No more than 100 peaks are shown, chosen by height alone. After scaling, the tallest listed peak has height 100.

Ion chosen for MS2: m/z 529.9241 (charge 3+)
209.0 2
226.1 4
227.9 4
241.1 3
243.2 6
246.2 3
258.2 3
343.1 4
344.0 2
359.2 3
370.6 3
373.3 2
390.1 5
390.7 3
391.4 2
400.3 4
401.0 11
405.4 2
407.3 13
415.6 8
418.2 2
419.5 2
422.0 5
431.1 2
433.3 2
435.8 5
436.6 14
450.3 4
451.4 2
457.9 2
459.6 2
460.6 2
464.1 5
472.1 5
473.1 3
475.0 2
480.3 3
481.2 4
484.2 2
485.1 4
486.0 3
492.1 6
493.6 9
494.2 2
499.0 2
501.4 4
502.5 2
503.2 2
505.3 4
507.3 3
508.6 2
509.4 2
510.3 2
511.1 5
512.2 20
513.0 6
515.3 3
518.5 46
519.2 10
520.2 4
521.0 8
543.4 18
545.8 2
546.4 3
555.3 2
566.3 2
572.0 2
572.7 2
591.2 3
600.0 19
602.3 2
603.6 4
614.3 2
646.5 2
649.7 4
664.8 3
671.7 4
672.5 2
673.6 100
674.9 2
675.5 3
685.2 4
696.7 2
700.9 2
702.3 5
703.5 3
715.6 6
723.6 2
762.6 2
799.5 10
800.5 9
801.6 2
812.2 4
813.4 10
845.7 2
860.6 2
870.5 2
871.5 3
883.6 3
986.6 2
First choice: NQFIVSHSENQER
Posterior probability: 0.99
PTMs: none
Formula: C66H102N22O24
Calculated mass: 1586.7437 Da
Taxon: Homo sapiens
Observed mass: 1586.750 Da
Residues the ladder does not order: N1-Q2, H7-E9, N10-R13
Labelled peaks:
mz,ion
546.4,y4
450.3,y7++
493.6,y8++
543.4,y9++
600.0,y10++
673.6,y11++
243.2,b2
390.1,b3

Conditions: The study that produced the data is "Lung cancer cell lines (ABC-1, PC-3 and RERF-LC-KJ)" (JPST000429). This sample is of Homo sapiens origin. Sample details: strain: ABC-1; material: cells; health: lung adenocarcinoma. Proteolytic enzyme: trypsin. MS instrument: LTQ Orbitrap | fragmentation: CID. Fragment tolerance: 0.5 m/z.